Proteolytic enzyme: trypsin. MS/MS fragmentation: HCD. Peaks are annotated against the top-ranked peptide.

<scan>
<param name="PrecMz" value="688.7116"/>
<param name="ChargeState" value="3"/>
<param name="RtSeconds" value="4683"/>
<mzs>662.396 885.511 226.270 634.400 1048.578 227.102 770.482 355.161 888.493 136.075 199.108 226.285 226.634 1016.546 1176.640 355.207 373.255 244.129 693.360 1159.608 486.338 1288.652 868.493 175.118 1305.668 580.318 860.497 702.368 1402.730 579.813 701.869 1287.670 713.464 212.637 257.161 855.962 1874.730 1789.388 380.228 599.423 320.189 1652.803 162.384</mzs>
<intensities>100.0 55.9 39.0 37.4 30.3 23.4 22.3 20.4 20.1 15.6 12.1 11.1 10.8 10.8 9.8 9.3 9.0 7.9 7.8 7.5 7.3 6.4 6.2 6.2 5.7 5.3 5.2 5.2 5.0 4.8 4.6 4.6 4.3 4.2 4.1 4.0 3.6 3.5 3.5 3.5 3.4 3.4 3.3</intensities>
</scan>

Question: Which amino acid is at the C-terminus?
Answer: Residue: arginine (R).

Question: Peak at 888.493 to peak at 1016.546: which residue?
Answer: They sit 128.053 apart, and that matches glutamine (Q) (residue mass 128.059).

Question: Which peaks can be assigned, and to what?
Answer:
662.396	b6
885.511	y8
634.400	a6
1048.578	y9
227.102	int(PE)
770.482	y7
355.161	int(PEQ)
888.493	b8
136.075	imm Y
199.108	int(PT)
226.634	b4²⁺
1016.546	b9
1176.640	y10
355.207	b3
373.255	y3
693.360	y12-NH3²⁺
1159.608	y10-NH3
486.338	y4
1288.652	y11-NH3
868.493	y8-NH3
175.118	y1
1305.668	y11
860.497	a8
702.368	y12²⁺ isotope
1402.730	y12
701.869	y12²⁺
1287.670	y11-H2O
713.464	y6
257.161	y2-NH3
380.228	b7²⁺
599.423	y5

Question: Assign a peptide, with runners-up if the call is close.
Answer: RPTPPLPEQYN[Deamidated]GNLLVVR
Estimated probability: 99%